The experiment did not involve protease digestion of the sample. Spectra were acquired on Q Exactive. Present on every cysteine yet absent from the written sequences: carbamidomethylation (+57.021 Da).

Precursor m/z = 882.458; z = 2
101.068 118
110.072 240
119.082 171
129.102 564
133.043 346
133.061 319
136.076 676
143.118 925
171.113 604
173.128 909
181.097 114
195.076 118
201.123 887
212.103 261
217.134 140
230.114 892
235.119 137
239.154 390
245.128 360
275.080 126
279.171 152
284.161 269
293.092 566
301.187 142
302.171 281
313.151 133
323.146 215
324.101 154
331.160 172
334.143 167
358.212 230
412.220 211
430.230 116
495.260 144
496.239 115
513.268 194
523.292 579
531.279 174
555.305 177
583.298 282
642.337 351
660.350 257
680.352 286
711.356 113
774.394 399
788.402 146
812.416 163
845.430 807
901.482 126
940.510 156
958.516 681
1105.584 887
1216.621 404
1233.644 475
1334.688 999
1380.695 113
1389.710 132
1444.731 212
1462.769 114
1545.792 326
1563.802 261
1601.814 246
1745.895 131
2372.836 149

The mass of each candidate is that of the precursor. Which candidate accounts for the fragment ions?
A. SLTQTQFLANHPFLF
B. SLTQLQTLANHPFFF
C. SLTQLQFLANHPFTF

A = SLTQTQFLANHPFLF.

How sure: near certain
Peak identities:
* 279.171 = y2
* 523.292 = y4
* 660.350 = y5
* 774.394 = y6
* 845.430 = y7
* 958.516 = y8
* 1105.584 = y9
* 1233.644 = y10
* 1334.688 = y11
* 1563.802 = y13
* 201.123 = b2
* 302.171 = b3
* 430.230 = b4
* 531.279 = b5
* 1216.621 = y10-17
* 1444.731 = y12-18
* 1545.792 = y13-18
* 284.161 = b3-18
* 412.220 = b4-18
* 513.268 = b5-18
* 901.482 = b8-18
* 173.128 = a2
* 212.103 = internal TQ-18
* 217.134 = internal PF-28
* 230.114 = internal TQ
* 235.119 = internal HP
* 245.128 = internal PF
* 313.151 = internal TQT-18
* 323.146 = internal ANH
* 331.160 = internal TQT
* 358.212 = internal PFL
* 110.072 = imm(H)